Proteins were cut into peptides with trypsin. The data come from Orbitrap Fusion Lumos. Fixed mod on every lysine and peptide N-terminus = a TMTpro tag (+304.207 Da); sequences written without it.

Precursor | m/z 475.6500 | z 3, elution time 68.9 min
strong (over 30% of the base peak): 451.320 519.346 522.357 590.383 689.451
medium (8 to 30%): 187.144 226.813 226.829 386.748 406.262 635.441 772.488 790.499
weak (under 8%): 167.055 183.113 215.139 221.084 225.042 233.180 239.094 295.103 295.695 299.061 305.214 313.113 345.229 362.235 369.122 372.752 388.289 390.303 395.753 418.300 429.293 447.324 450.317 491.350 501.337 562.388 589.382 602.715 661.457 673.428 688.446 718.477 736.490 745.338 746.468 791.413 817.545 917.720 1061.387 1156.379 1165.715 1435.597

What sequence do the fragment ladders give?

The precursor sits at m/z 475.6500 with charge 3+, so the neutral mass is 1423.928 Da.

y ions in order from the C-terminus, measured from water plus a proton (19.018):
y1 451.320: +432.302 = K(+304.21)
y2 522.357: +71.037 = A
y3 635.441: +113.084 = L/I
y4 736.490: +101.049 = T
Subtract the last y ion from the whole peptide (MH+): 688.45 = residues not identified by this step

b ladder from the N-terminus, baseline proton = 1.007:
b1 406.262: +405.255 = T with the terminal +304.21
b2 519.346: +113.084 = L/I
b3 590.383: +71.037 = A
b4 689.451: +99.068 = V
b5 790.499: +101.048 = T
MH+ - H2O - last b ion: 616.43 = residues not identified by this step

Record: peptide TLAVTLAK, matched; mass 1423.926 Da, calculated. The masses do not tell L from I, so that choice is not read from the ladders.

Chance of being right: 99%
Marked peaks:
| m/z | ion |
|---|---|
| 187.144 | int. TL-CO |
| 215.139 | int. TL |
| 305.214 | intact tag |
| 406.262 | b1 |
| 451.320 | y1 |
| 491.350 | a2 |
| 501.337 | b2-H2O |
| 519.346 | b2 |
| 522.357 | y2 |
| 562.388 | a3 |
| 590.383 | b3 |
| 635.441 | y3 |
| 661.457 | a4 |
| 689.451 | b4 |
| 718.477 | y4-H2O |
| 736.490 | y4 |
| 772.488 | b5-H2O |
| 790.499 | b5 |
| 817.545 | y5-H2O |